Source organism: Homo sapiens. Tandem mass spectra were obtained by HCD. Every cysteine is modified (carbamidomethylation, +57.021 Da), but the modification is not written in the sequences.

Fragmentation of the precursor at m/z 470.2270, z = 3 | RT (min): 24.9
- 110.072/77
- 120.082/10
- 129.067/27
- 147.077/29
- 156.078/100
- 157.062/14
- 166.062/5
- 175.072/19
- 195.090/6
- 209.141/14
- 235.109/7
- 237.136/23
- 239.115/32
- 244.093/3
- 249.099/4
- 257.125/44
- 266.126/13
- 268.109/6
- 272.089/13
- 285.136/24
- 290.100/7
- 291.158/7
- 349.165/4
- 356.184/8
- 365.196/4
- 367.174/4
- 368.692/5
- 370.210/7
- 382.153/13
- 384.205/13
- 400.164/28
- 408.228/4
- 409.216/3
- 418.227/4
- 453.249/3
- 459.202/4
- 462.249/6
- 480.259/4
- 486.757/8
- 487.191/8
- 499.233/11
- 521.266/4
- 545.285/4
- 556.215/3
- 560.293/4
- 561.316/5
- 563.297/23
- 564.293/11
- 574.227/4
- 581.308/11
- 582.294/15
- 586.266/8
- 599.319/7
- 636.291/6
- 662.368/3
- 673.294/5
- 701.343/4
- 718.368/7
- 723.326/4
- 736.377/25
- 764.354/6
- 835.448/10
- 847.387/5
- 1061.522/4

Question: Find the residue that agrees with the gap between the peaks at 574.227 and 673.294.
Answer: The gap is 99.067, which matches valine (V), residue mass 99.068.

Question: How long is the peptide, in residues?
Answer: The peptide has 12 residues.

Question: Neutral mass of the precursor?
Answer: Mass (neutral) 1407.659 Da, computed as (m/z − 1.00728) × 3.

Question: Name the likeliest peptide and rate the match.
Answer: SSDFHVHQTITH [firm]

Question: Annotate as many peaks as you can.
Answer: 156.08 -> y1 | 257.13 -> y2 | 129.07 -> y2^2 | 370.21 -> y3 | 599.32 -> y5 | 736.38 -> y6 | 368.69 -> y6^2 | 835.45 -> y7 | 418.23 -> y7^2 | 486.76 -> y8^2 | 560.29 -> y9^2 | 175.07 -> b2 | 290.10 -> b3 | 574.23 -> b5 | 673.29 -> b6 | 239.12 -> y2-18 | 453.25 -> y4-18 | 581.31 -> y5-18 | 582.29 -> y5-17 | 291.16 -> y5-18^2 | 718.37 -> y6-18 | 157.06 -> b2-18 | 272.09 -> b3-18 | 556.22 -> b5-18 | 147.08 -> a2 | 209.14 -> int. HV-28 | 237.14 -> int. HV | 266.13 -> int. HQ | 285.14 -> int. FH | 349.17 -> int. HQT-18 | 365.20 -> int. VHQ | 367.17 -> int. HQT | 384.21 -> int. FHV | 400.16 -> int. DFH | 480.26 -> int. HQTI | 499.23 -> int. DFHV | 521.27 -> int. FHVH | 110.07 -> Imm-H | 120.08 -> Imm-F

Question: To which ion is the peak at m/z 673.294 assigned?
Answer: m/z 673.294 is identified as b6, representing the first 6 residues (SSDFHV), charge 1+.

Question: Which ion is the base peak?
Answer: m/z 156.078 is identified as y1, representing the last residue (H), charge 1+.

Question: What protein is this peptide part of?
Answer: Polyunsaturated fatty acid 5-lipoxygenase (ALOX5, P09917), residues 357 to 368.